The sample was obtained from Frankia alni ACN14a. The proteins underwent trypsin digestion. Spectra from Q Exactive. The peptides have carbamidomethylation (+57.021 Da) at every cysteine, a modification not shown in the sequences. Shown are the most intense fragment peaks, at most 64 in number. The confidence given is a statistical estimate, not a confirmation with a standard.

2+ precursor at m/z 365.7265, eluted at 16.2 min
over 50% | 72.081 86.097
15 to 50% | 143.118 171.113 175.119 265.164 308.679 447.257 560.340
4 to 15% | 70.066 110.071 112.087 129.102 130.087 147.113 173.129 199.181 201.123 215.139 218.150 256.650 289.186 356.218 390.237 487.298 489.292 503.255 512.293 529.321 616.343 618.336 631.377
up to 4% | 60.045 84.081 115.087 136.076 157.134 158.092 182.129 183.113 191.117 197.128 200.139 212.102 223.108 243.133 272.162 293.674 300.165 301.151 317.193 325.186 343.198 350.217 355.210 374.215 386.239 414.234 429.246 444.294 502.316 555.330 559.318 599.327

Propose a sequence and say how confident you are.
VALGTAAK
Probability correct: 99%

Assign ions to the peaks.
147.113 y1; 218.150 y2; 289.186 y3; 390.237 y4; 447.257 y5; 560.340 y6; 631.377 y7; 171.113 b2; 129.102 y1-H2O; 130.087 y1-NH3; 200.139 y2-H2O; 201.123 y2-NH3; 272.162 y3-NH3; 429.246 y5-H2O; 143.118 a2; 301.151 int(GTAA); 343.198 int(ALGT); 72.081 imm V; 84.081 imm K-NH3; 86.097 imm L/I